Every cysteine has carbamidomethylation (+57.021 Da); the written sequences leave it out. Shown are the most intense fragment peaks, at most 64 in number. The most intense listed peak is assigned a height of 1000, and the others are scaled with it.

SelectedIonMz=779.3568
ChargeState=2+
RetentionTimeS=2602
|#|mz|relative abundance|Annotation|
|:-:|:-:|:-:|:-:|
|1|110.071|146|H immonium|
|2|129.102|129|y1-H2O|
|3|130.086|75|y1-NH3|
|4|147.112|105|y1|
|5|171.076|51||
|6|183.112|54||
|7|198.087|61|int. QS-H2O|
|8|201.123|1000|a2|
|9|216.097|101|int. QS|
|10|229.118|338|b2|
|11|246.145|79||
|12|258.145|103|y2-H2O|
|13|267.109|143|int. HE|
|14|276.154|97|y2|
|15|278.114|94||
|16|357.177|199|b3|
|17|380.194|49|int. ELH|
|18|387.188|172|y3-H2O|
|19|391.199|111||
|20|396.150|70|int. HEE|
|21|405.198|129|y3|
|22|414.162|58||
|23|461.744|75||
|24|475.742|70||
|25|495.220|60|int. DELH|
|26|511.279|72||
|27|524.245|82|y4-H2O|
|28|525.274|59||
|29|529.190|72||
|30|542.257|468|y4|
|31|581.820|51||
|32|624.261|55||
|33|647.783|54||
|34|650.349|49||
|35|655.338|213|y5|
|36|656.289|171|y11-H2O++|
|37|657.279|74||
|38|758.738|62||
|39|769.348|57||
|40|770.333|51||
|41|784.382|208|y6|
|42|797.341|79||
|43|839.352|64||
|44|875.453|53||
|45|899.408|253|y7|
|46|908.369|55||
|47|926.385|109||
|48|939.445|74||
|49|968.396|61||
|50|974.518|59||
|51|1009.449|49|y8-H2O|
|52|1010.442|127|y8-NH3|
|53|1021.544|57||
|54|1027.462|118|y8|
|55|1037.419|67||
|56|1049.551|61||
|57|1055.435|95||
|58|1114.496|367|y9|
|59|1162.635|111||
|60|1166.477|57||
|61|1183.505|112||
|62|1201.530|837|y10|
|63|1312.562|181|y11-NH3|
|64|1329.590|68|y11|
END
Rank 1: DLQSSQDELHEEK - secure
Elemental formula: C63H100N18O28; Calculated mass: 1556.6954 Da; Precursor error: +2.3 ppm; Protein: Leucine-rich repeat flightless-interacting protein 2 (MEDL_53540, A0A8S3U5X9); Measured neutral mass: 1556.699 Da; Stretches of unproven order: D1-L2

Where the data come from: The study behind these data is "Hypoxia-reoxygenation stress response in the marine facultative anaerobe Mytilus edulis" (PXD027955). Sample organism: Mytilus edulis. Sample conditions: material: digestive gland mitochondria; extract: phosphoprotein enrichment; treatment: hypoxia-reoxygenation (10 min anoxia, 15 min reoxygenation). Peptides were produced with trypsin as the protease. These spectra were measured on Q Exactive.